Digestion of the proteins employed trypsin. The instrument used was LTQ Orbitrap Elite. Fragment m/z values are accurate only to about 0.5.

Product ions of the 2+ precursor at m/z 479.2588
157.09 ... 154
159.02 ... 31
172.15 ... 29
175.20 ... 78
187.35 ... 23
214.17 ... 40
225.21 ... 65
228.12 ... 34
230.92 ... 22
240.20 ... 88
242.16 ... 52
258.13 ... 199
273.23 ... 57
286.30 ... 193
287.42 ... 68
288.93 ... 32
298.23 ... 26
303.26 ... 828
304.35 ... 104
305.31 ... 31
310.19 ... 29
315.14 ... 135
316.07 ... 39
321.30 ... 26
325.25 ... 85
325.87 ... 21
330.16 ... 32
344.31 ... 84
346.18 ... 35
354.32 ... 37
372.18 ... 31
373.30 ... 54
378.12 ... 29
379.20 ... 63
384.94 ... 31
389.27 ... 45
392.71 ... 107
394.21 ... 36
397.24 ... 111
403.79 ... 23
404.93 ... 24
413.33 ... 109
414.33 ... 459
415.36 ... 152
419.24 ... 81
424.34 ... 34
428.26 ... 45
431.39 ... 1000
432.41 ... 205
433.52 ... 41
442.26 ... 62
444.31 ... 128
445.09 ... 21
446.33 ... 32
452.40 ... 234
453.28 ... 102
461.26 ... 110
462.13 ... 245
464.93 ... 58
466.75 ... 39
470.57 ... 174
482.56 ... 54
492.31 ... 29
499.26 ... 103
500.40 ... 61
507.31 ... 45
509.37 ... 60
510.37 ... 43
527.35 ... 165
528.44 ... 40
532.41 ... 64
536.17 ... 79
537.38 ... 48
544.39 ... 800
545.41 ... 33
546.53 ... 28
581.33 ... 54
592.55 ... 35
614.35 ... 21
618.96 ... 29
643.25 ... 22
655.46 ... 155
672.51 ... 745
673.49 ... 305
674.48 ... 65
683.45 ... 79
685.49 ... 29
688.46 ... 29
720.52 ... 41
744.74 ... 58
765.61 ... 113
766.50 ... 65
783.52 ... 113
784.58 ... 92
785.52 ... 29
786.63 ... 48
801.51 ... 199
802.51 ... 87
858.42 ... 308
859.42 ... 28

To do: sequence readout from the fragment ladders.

Precursor record: m/z 479.2588 | charge 2+ | neutral mass 956.503 Da.

y series | from C-terminus | start H2O + H+ (19.018):
y1 175.20: +156.18 = R
y2 303.26: +128.06 = K/Q
y3 431.39: +128.13 = K/Q
y4 544.39: +113.00 = L/I
y5 672.51: +128.12 = K/Q
y6 801.51: +129.00 = E
y7 858.42: +56.91 = G
The whole peptide (MH+) lies 99.09 above the last y ion, matching V

With a proton (1.007) as the starting point, the b ladder from the N-terminus reads:
b? 286.30: +285.29 = a gap, perhaps E + R, or V + W
b? 414.33: +128.03 = K/Q
b? 527.35: +113.02 = L/I
b? 655.46: +128.11 = K/Q
b? 783.52: +128.06 = K/Q
Whole peptide (MH+, less water) minus the last b ion: 155.98 = R

The peptide comes out as VGEQLQQR, calculated mass 956.504 Da. Telling L from I or K from Q takes more than these masses.

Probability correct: 0.99
Peak annotations:
| m/z | ion |
|---|---|
| 175.20 | y1 |
| 286.30 | b3 |
| 303.26 | y2 |
| 397.24 | b4-NH3 |
| 413.33 | y3-H2O |
| 414.33 | b4 |
| 415.36 | b4 13C |
| 431.39 | y3 |
| 432.41 | y3 13C |
| 470.57 | precursor-H2O^2 |
| 509.37 | b5-H2O |
| 527.35 | b5 |
| 528.44 | b5 13C |
| 544.39 | y4 |
| 545.41 | y4 13C |
| 655.46 | b6 |
| 672.51 | y5 |
| 673.49 | y5 13C |
| 783.52 | b7 |
| 801.51 | y6 |
| 802.51 | y6 13C |
| 858.42 | y7 |
| 859.42 | y7 13C |